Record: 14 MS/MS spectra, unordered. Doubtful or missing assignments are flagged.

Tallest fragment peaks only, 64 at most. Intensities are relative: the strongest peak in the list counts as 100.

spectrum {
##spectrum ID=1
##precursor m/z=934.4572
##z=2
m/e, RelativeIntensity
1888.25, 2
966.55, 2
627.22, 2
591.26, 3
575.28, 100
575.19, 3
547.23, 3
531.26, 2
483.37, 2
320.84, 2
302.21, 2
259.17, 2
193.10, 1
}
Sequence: GEKPYRCTVCGKHFSR (toss-up)
Fragment assignments: 575.28 [b5]

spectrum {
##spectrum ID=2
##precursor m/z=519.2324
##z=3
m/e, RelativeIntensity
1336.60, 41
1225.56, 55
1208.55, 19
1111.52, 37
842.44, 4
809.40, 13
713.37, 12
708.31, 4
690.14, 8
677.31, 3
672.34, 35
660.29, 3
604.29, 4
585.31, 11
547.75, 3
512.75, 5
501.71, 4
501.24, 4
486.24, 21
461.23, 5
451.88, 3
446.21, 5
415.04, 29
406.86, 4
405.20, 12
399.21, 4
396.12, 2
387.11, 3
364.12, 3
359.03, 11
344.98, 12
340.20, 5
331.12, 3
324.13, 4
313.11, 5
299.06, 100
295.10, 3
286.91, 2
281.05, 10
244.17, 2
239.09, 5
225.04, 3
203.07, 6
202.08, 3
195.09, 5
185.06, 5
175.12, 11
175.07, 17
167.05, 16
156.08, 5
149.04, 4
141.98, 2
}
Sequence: DSQNSSQHSVSSHR (near certain)
Fragment assignments: 175.07 [a2], 175.12 [y1], 185.06 [b2-H2O], 202.08 [internal NS], 203.07 [b2], 313.11 [b3-H2O], 331.12 [b3], 399.21 [y3], 405.20 [y7(2+)], 451.88 [y12(3+)], 486.24 [y4], 512.75 [y9(2+)], 547.75 [y10-NH3(2+)], 585.31 [y5], 604.29 [y11-H2O(2+)], 672.34 [y6], 677.31 [y12(2+)], 809.40 [y7], 1111.52 [y10], 1208.55 [y11-NH3], 1225.56 [y11], 1336.60 [y12-NH3]

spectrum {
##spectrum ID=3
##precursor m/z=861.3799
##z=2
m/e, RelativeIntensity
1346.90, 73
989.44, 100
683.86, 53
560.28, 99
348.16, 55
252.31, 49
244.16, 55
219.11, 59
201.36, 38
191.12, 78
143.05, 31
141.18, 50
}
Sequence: AFEEGQAQWDCVNPK (very likely)
Fragment assignments: 191.12 [a2], 219.11 [b2], 244.16 [y2], 348.16 [b3], 560.28 [y5], 989.44 [y8]

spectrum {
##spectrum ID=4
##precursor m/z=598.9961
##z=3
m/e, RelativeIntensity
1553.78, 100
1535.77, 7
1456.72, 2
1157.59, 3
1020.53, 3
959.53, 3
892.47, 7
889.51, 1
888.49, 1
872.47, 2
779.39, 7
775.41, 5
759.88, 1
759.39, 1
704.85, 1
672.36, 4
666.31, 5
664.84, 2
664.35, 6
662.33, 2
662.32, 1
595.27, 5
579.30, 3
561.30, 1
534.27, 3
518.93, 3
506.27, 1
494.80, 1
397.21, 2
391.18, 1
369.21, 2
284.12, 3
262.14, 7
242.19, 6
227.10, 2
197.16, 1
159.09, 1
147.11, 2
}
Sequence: LKPEGLHQLLAGFEDK (near certain)
Fragment assignments: 147.11 [y1], 227.10 [internal PE], 242.19 [b2], 262.14 [y2], 284.12 [internal PEG], 391.18 [y3], 397.21 [internal PEGL], 534.27 [internal PEGLH], 561.30 [y15(3+)], 579.30 [y10(2+)], 595.27 [y5], 662.33 [internal PEGLHQ], 664.35 [y12(2+)], 666.31 [y6], 779.39 [y7], 892.47 [y8], 1020.53 [y9], 1157.59 [y10], 1456.72 [y13], 1535.77 [y14-H2O], 1553.78 [y14]

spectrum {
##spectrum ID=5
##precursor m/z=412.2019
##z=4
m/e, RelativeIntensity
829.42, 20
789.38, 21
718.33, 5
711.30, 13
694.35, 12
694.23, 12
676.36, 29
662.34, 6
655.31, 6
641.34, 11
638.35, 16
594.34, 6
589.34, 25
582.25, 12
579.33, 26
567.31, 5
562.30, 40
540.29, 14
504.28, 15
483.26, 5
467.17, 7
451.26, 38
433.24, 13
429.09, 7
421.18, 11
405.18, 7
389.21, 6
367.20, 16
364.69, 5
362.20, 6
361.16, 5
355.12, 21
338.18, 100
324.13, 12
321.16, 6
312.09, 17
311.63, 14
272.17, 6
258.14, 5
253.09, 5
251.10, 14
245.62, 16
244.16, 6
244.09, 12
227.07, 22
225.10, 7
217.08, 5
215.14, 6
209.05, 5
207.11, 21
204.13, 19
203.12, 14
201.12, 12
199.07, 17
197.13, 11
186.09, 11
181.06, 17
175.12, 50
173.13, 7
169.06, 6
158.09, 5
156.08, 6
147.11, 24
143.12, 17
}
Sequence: ADHPPAEVTSHAASGAK (very likely)
Fragment assignments: 147.11 [y1], 169.06 [b2-H2O], 201.12 [y2-NH3], 258.14 [y3-NH3], 324.13 [b3], 362.20 [y4], 364.69 [y8(2+)], 421.18 [b4], 433.24 [y5], 504.28 [y6], 641.34 [y7], 829.42 [y9]

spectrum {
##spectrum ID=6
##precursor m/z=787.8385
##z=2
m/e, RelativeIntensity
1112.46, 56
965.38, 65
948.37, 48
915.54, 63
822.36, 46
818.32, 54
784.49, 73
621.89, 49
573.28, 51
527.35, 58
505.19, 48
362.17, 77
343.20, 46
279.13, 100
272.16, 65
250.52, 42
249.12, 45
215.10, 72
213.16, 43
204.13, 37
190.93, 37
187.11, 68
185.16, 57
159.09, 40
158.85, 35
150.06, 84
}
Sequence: MAMGNPSEFFVDVM (very likely)
Fragment assignments: 150.06 [y1], 249.12 [y2], 362.17 [internal FVD], 505.19 [b5], 818.32 [b8], 948.37 [b9-NH3], 965.38 [b9], 1112.46 [b10]

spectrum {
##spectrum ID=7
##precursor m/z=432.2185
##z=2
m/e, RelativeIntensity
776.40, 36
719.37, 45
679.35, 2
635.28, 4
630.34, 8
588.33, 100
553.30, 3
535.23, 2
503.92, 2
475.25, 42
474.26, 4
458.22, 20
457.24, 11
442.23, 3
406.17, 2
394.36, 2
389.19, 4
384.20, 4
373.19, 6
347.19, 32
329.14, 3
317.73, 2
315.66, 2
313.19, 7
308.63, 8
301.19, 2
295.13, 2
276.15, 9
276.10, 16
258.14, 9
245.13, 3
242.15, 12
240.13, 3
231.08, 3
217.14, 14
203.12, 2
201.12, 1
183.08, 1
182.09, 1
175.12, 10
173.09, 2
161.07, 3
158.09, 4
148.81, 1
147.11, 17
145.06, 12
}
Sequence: SGMLQAEK (near certain)
Fragment assignments: 145.06 [b2], 147.11 [y1], 217.14 [internal ML-CO], 242.15 [internal LQ], 245.13 [internal ML], 258.14 [y2-H2O], 276.10 [b3], 276.15 [y2], 313.19 [internal LQA], 329.14 [internal QAE], 347.19 [y3], 373.19 [internal MLQ], 442.23 [internal LQAE], 457.24 [y4-H2O], 458.22 [y4-NH3], 475.25 [y4], 588.33 [y5], 719.37 [y6], 776.40 [y7]

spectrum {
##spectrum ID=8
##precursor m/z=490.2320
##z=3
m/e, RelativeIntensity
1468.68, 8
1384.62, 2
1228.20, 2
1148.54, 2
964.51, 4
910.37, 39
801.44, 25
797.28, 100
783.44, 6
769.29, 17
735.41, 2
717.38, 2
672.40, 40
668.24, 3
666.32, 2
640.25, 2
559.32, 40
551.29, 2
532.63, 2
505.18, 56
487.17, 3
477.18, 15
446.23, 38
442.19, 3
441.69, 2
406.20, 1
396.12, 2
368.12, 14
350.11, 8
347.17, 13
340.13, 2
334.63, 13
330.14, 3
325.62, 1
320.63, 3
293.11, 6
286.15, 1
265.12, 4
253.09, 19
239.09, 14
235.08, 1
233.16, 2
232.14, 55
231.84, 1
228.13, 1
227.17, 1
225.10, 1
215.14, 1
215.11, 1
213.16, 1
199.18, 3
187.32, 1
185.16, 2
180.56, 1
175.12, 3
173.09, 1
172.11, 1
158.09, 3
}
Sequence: HDDHYELIVDGR (near certain)
Fragment assignments: 158.09 [y1-NH3], 175.12 [y1], 185.16 [internal IV-CO], 199.18 [internal LI-CO], 213.16 [internal IV], 215.11 [y2-NH3], 225.10 [a2], 227.17 [internal LI], 232.14 [y2], 235.08 [b2-H2O], 253.09 [b2], 265.12 [internal YE-CO], 293.11 [internal YE], 325.62 [b5-H2O(2+)], 330.14 [y3-NH3], 334.63 [b5(2+)], 340.13 [a3], 347.17 [y3], 350.11 [b3-H2O], 368.12 [b3], 406.20 [internal YEL], 446.23 [y4], 477.18 [a4], 487.17 [b4-H2O], 505.18 [b4], 551.29 [y9(2+)], 559.32 [y5], 640.25 [a5], 668.24 [b5], 672.40 [y6], 769.29 [a6], 783.44 [y7-H2O], 797.28 [b6], 801.44 [y7], 910.37 [b7], 964.51 [y8], 1468.68 [prec]

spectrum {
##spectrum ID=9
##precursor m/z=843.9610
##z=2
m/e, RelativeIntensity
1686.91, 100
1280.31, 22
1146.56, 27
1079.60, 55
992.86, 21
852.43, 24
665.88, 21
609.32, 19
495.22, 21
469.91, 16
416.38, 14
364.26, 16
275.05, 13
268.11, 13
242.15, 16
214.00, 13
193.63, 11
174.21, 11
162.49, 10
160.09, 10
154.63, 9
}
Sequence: DLEHLMLLIGELYK (very likely)
Fragment assignments: 495.22 [b4], 609.32 [y5], 852.43 [b7], 1079.60 [y9], 1686.91 [prec]

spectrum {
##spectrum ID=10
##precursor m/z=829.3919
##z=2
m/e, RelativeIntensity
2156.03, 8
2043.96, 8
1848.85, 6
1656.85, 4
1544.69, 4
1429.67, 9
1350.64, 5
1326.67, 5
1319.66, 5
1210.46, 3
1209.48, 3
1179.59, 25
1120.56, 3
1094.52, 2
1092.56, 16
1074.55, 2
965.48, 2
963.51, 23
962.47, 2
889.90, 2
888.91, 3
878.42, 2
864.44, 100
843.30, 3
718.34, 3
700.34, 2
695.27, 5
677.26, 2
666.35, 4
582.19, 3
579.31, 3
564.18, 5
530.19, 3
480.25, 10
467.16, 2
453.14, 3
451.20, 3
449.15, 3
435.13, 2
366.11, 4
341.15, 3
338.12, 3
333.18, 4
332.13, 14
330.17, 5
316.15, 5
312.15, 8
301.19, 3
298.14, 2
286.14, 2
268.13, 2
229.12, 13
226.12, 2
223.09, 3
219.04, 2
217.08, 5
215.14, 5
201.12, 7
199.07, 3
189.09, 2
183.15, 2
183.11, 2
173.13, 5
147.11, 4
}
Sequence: IDCFSEVPTSVFGEK (near certain)
Fragment assignments: 147.11 [y1], 189.09 [internal TS], 199.07 [internal SE-H2O], 201.12 [a2], 217.08 [internal SE], 219.04 [internal DC], 229.12 [b2], 268.13 [internal PTS-H2O], 286.14 [internal PTS], 316.15 [y3-NH3], 332.13 [b3], 333.18 [y3], 338.12 [internal CFS], 366.11 [internal DCF], 453.14 [internal DCFS], 467.16 [internal CFSE], 480.25 [y4], 579.31 [y5], 666.35 [y6], 677.26 [b6-H2O], 695.27 [b6], 864.44 [y8], 963.51 [y9], 1074.55 [y10-H2O], 1092.56 [y10], 1179.59 [y11], 1326.67 [y12], 1429.67 [y13], 1544.69 [y14]

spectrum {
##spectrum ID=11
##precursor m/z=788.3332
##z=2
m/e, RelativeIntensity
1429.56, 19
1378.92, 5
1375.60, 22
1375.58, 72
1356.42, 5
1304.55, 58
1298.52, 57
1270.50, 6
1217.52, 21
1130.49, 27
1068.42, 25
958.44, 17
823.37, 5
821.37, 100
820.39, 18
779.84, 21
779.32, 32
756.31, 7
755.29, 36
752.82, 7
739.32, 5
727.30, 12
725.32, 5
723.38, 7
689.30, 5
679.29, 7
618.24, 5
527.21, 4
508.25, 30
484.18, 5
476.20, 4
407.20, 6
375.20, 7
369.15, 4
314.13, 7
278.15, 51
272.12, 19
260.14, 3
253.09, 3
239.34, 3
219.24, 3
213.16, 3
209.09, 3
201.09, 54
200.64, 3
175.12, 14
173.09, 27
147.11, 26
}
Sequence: AEASSGDHPTDTEMK (near certain)
Fragment assignments: 147.11 [y1], 173.09 [a2], 201.09 [b2], 253.09 [internal DH], 260.14 [y2-H2O], 272.12 [b3], 278.15 [y2], 314.13 [internal PTD], 369.15 [b8-H2O(2+)], 407.20 [y3], 508.25 [y4], 618.24 [b7], 679.29 [y13-H2O(2+)], 727.30 [a8], 752.82 [y14(2+)], 755.29 [b8], 779.32 [prec-H2O(2+)], 821.37 [y7], 958.44 [y8], 1068.42 [b11], 1130.49 [y10], 1217.52 [y11], 1298.52 [b13], 1304.55 [y12], 1375.58 [y13], 1429.56 [b14]

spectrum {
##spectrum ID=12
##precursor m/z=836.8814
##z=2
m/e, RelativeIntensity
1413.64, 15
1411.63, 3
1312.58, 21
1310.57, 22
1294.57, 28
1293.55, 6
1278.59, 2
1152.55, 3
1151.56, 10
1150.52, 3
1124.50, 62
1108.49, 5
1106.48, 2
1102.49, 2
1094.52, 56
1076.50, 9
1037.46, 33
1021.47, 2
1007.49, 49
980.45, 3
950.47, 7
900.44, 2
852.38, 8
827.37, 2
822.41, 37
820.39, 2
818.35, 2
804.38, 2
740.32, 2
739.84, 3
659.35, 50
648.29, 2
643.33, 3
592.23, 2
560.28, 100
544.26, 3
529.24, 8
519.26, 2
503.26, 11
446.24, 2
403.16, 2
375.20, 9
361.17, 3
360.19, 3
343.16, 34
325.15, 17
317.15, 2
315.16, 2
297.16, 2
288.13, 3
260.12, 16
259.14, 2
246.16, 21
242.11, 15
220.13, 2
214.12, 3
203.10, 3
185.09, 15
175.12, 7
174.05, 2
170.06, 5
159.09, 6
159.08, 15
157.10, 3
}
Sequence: MFNSVNLGNFCSPSR (toss-up) or WREM(+15.99)EEHRQAER (long shot)
The fragments do not clearly separate these candidates.
Fragment assignments for the leading candidate: 175.12 [y1], 446.24 [y4], 980.45 [y9], 1076.50 [y10-H2O], 1094.52 [y10], 1124.50 [b10], 1411.63 [b13]

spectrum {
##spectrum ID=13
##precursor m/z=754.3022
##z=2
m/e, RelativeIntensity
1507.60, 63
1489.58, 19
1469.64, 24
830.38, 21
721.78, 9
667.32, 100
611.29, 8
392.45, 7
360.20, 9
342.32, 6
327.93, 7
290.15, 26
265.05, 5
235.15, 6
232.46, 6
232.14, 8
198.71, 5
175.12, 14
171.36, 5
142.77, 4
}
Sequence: ICDECNYGSYQGR (very likely)
Fragment assignments: 175.12 [y1], 232.14 [y2], 360.20 [y3], 667.32 [y6], 830.38 [y7], 1507.60 [prec]

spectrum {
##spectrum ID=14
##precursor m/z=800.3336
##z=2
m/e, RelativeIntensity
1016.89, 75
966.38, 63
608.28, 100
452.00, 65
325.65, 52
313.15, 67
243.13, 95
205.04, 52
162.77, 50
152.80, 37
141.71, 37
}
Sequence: IEYNDQNDGSCDVK (toss-up)
Fragment assignments: 243.13 [b2], 608.28 [y6]

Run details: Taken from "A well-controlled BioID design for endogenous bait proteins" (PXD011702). The sample under study is from Homo sapiens. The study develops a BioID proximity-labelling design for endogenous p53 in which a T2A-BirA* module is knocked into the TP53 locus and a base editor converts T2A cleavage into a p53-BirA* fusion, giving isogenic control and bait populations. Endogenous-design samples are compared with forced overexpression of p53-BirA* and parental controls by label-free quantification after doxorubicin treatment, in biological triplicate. Protein cleavage by trypsin. Instrument used: Q Exactive. Processing: isotope clusters collapsed and converted to charge 1; other peaks left as measured.